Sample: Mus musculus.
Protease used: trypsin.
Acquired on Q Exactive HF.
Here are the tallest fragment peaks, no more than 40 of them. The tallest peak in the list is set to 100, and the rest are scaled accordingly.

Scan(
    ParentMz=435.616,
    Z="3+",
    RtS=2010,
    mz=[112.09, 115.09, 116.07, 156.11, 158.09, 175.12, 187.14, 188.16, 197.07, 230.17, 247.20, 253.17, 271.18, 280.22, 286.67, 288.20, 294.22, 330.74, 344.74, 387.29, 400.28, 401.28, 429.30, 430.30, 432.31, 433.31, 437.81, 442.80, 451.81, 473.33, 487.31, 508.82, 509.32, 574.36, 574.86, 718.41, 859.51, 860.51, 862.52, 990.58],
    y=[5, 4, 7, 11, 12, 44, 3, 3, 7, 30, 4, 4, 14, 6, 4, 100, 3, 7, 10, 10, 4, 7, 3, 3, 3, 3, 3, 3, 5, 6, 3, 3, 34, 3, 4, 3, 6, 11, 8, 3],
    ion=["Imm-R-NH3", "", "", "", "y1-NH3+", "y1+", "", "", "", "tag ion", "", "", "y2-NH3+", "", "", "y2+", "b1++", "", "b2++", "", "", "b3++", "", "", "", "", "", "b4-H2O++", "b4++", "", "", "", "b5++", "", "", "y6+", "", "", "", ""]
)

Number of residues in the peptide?
Peptide length = 7 residues.

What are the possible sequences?
[TMT6plex]-K[TMT6plex]TLTDLR - 99%

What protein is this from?
Titin (Ttn, A2ASS6), residues 26743 to 26749.

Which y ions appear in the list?
y1, y2 and y6.

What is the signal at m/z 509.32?
The signal at m/z 509.32 corresponds to b5++, namely the first 5 residues (KTLTD), charge 2+.